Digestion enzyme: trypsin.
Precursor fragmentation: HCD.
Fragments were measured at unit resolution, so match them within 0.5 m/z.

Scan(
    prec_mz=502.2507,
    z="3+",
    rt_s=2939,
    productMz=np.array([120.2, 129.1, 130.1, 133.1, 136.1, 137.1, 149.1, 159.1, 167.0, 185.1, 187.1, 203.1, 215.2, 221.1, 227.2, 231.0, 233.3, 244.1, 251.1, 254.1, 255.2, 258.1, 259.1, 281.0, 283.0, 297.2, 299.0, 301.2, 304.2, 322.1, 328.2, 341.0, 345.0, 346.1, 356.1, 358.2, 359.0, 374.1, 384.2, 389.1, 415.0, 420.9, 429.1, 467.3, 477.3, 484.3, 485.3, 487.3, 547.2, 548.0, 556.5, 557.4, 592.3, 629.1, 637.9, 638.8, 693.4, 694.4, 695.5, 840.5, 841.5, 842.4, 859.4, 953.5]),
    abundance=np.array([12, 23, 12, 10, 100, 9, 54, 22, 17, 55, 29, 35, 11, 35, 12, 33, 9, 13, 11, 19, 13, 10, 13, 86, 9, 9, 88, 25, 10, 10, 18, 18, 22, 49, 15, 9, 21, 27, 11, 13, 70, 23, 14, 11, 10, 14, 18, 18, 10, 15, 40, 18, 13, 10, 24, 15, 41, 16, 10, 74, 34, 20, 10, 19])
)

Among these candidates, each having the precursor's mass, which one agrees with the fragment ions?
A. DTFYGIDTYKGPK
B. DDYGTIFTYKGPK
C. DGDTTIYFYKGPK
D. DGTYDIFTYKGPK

B.

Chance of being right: 0.99
Identified fragments: 244.1 -> y2 | 301.2 -> y3 | 429.1 -> y4 | 215.2 -> y4^2 | 592.3 -> y5 | 693.4 -> y6 | 840.5 -> y7 | 420.9 -> y7^2 | 281.0 -> y7^3 | 953.5 -> y8 | 477.3 -> y8^2 | 556.5 -> y10^2 | 637.9 -> y11^2 | 231.0 -> b2 | 227.2 -> y2-NH3 | 203.1 -> a2 | 136.1 -> imm Y | 694.4 -> y6+i | 841.5 -> y7+i